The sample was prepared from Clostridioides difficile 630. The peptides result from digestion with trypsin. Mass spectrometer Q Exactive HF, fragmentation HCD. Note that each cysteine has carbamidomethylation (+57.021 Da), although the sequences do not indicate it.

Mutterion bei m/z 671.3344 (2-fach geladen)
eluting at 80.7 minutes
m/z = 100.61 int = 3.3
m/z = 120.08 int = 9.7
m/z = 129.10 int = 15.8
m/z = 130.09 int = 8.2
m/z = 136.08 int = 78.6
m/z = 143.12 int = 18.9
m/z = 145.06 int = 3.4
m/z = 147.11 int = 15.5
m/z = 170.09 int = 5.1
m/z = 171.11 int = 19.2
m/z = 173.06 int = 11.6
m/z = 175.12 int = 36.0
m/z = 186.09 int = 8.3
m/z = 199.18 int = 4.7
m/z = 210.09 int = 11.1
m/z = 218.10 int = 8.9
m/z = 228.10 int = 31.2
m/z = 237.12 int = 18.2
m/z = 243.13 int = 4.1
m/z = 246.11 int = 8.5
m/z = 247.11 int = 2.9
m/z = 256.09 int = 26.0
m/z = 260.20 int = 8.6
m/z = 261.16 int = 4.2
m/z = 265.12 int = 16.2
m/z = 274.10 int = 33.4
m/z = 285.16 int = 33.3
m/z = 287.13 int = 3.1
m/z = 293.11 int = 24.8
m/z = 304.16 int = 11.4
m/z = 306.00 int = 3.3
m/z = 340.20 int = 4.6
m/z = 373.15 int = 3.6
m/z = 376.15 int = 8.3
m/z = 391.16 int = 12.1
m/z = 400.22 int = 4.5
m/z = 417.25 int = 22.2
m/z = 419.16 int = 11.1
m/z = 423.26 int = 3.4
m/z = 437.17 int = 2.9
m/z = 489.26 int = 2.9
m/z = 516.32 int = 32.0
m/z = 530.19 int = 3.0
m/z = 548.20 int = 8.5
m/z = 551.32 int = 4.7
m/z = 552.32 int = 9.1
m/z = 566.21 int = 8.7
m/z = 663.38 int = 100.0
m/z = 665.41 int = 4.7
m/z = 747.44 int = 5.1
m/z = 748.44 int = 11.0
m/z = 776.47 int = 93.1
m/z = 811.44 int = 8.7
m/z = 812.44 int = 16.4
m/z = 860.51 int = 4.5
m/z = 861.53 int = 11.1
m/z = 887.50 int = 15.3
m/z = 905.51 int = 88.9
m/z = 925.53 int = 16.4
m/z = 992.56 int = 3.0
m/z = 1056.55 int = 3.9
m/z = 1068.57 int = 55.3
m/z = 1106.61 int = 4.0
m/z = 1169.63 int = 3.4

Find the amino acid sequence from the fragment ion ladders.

The precursor, m/z 671.3344 with charge state 2+, has neutral mass 1340.654 Da.

With water plus a proton (19.018) as the starting point, the y ladder from the C-terminus reads:
y1 175.12: +156.10 = R
y2 304.16: +129.04 = E
y3 417.25: +113.09 = L/I
y4 516.32: +99.07 = V
y5 663.38: +147.06 = F
y6 776.47: +113.09 = L/I
y7 905.51: +129.04 = E
y8 1068.57: +163.06 = Y
Last y -> MH+ (whole peptide): 273.09 = a gap, perhaps S + W

b ladder, read from the N-terminal end, beginning with a proton (1.007):
b2 173.06: +172.05 = a gap, perhaps D + G
b3 274.10: +101.04 = T
b4 437.17: +163.07 = Y
b5 566.21: +129.04 = E

Sequence with mass gaps: <gap 172.05>TYELFVLER. L is written for L/I.

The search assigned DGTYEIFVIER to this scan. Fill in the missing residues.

Gap 172.05 -> DG (172.048)
Calculated mass 1340.661 Da; observed 1340.654 Da.

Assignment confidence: fairly confident
Peak identities:
663.38  y5
776.47  y6
905.51  y7
136.08  imm(Y)
1068.57  y8
175.12  y1
274.10  b3
516.32  y4
256.09  b3-H2O
293.11  int(YE)
417.25  y3
237.12  int(TY-CO)
265.12  int(TY)
887.50  y7-H2O
173.06  b2
304.16  y2
419.16  b4-H2O
120.08  imm(F)
566.21  b5
246.11  a3
548.20  b5-H2O
400.22  y3-NH3
261.16  int(IF)
243.13  int(EI)
145.06  a2
287.13  y2-NH3
247.11  int(TY-H2O)
437.17  b4
Another precursor seems to contribute: VANMIM[Oxidation]LGAYLK [z=2] - y1 147.11, b2 171.11, y2 260.20, b3 285.16, y3 423.26, y5 551.32, y7 811.44